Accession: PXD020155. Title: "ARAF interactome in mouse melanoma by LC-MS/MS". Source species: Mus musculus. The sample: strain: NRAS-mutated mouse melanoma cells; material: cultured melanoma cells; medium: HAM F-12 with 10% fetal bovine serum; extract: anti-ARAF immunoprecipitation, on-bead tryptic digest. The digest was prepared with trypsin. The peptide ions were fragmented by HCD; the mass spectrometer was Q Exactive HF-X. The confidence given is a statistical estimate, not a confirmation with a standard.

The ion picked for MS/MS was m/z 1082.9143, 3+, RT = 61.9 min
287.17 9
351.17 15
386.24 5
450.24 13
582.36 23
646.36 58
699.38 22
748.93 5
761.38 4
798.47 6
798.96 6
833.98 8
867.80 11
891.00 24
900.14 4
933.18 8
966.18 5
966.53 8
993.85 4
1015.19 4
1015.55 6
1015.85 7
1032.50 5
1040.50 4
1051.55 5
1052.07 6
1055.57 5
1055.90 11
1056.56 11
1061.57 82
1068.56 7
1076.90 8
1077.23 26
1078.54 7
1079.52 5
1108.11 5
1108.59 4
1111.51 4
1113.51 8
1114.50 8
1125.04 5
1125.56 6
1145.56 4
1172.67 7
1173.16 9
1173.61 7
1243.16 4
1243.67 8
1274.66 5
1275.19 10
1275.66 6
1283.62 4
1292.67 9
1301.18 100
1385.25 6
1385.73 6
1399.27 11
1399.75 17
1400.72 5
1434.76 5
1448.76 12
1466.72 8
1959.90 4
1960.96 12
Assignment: INRVTDRNITLSLVANPSHLEAADPVVM[Oxidation]GK, fairly confident
Mods: oxidation on M28 | Explained intensity: 65% | Bonds covered: 11 of 29 | Protein's organism: Mus musculus | Order not fixed by the main ion series: I1-D6, R7-L13, P17-H19, E21-A23, P25-V26, M28-K30
Interpreted peaks:
287.17 9 y3-CH4SO
351.17 15 y3
386.24 5 y4-CH4SO
450.24 13 y4
582.36 23 y6-CH4SO
646.36 58 y6
699.38 22 b6
748.93 5 b13++
761.38 4 y7
798.47 6 b14++
798.96 6 n/a
833.98 8 b15++
867.80 11 n/a
891.00 24 b16++
900.14 4 n/a
933.18 8 n/a
966.18 5 n/a
966.53 8 n/a
993.85 4 n/a
1015.19 4 n/a
1015.55 6 n/a
1015.85 7 n/a
1032.50 5 y10
1040.50 4 n/a
1051.55 5 b19++
1052.07 6 n/a
1055.57 5 n/a
1055.90 11 n/a
1056.56 11 n/a
1061.57 82 prec-CH4SO+++
1068.56 7 n/a
1076.90 8 prec-H2O+++
1077.23 26 prec-NH3+++
1078.54 7 n/a
1079.52 5 n/a
1108.11 5 b20++
1108.59 4 n/a
1111.51 4 n/a
1113.51 8 n/a
1114.50 8 n/a
1125.04 5 n/a
1125.56 6 n/a
1145.56 4 y11
1172.67 7 n/a
1173.16 9 n/a
1173.61 7 n/a
1243.16 4 n/a
1243.67 8 b23++
1274.66 5 y24++
1275.19 10 n/a
1275.66 6 n/a
1283.62 4 n/a
1292.67 9 b24-NH3++
1301.18 100 b24++
1385.25 6 n/a
1385.73 6 n/a
1399.27 11 b26++
1399.75 17 n/a
1400.72 5 n/a
1434.76 5 n/a
1448.76 12 b27++
1466.72 8 y14
1959.90 4 n/a
1960.96 12 n/a